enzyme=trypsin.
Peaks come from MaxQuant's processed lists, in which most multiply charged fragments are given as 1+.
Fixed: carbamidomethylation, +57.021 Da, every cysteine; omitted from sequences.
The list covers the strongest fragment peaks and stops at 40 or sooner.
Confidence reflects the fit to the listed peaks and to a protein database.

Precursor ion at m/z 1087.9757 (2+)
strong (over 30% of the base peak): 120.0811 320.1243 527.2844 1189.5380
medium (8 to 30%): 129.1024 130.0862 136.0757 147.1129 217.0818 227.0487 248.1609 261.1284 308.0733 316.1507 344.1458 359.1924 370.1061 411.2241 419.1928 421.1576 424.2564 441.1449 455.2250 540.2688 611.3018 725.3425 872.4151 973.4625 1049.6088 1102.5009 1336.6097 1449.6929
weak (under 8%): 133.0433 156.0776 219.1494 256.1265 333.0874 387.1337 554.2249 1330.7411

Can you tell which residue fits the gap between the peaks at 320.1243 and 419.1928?
The gap is 99.0685, which matches valine (V), residue mass 99.0684.

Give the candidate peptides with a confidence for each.
GDFVCM[Oxidation]LFSETFNAEYTK (confidence 99%)

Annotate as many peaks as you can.
147.1129: y1
248.1609: y2
411.2241: y3
540.2688: y4
611.3018: y5
725.3425: y6
872.4151: y7
973.4625: y8
1102.5009: y9
1189.5380: y10
1336.6097: y11
1449.6929: y12
320.1243: b3
419.1928: b4
129.1024: y1-H2O
130.0862: y1-NH3
217.0818: int SE
261.1284: int M[Oxidation]L
308.0733: int CM[Oxidation]
421.1576: int CM[Oxidation]L
120.0811: immonium F
133.0433: immonium C(cam)
136.0757: immonium Y

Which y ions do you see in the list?
y1, y2, y3, y4, y5, y6, y7, y8, y9, y10, y11 and y12.

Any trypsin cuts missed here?
No, none.

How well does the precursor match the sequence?
Against the calculated m/z of 1087.9741, the error is +1.5 ppm.